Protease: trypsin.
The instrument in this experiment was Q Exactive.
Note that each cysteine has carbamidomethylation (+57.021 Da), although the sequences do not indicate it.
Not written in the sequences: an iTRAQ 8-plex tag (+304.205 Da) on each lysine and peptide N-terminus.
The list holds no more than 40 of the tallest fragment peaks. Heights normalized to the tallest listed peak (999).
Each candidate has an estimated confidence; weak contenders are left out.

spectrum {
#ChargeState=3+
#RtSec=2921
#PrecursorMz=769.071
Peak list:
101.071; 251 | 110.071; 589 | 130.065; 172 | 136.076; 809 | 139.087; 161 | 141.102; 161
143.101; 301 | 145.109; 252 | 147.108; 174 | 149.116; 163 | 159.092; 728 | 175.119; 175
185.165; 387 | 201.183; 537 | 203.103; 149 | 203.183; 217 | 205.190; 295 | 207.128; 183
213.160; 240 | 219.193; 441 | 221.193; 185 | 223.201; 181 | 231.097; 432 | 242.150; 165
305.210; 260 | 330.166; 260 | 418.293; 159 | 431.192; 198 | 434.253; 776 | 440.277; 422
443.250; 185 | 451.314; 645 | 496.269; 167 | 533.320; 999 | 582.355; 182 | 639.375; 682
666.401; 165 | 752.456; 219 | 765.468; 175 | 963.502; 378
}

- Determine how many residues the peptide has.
  Length: 15 residues.

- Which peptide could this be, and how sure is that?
    EVPFADLSNM(+15.99)EIGMK [99%]

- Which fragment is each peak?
  305.210 -> tag ion | 431.192 -> internal PFAD | 434.253 -> b_1 | 451.314 -> y_1 | 533.320 -> b_2 | 582.355 -> y_2 | 639.375 -> y_3 | 752.456 -> y_4 | 963.502 -> b_6